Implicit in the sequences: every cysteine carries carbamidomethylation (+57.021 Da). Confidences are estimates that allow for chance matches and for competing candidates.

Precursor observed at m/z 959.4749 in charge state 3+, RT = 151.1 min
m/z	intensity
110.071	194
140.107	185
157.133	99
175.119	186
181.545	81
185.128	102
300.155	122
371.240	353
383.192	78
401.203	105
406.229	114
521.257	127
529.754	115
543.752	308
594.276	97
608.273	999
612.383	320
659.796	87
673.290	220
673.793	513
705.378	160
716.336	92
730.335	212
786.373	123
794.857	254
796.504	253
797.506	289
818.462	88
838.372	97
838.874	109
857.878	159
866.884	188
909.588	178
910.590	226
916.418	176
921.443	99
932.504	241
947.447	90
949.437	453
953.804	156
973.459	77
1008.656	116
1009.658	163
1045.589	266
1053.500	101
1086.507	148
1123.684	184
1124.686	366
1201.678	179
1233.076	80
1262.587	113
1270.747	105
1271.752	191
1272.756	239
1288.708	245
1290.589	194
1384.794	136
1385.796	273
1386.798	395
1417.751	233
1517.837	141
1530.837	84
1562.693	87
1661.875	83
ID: TREGNDLYHEMIESGVINLK(+56.03)DATSK [probable, 90%]
Modifications: propionylation on K20 | Elemental formula: C122H198N34O44S | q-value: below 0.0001 | Protein match: ATP synthase F(1) complex subunit beta, mitochondrial (ATP5F1B, P06576) | Residues: 240-264 | Observed mass: 2875.403 Da
Interpreted peaks:
608.273  b10++
673.793  b11++
949.437  b8+
543.752  b9++
1045.589  y9+
794.857  b13++
1288.708  y12+
932.504  y8+
1417.751  y13+
673.290  b6+
730.335  b12++
110.071  immonium H
866.884  b15++
1201.678  y11+
916.418  b16++
705.378  y6+
857.878  b15-H2O++
953.804  prec-NH3+++
521.257  y5+
786.373  b7+
300.155  int. K(+56.03)D
406.229  y4+
838.874  b14++ isotope
921.443  a8+
838.372  b14++
818.462  y7+
1530.837  y14+
1661.875  y15+

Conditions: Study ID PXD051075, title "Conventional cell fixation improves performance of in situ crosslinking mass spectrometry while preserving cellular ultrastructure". The study covers Escherichia coli and Homo sapiens. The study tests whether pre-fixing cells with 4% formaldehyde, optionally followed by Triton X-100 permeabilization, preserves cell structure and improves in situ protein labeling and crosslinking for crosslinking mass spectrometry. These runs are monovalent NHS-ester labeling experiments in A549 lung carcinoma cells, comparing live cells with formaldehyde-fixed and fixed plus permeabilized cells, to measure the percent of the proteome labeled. Experimental condition: strain: A549; material: cells; treatment: 4% formaldehyde fixation; dose: 1 mM labeling reagent; time: 30 min labeling; medium: Ham's F-12K with 10% FBS. The digest was prepared with trypsin. Tandem mass spectra were obtained on Orbitrap Eclipse by means of HCD fragmentation.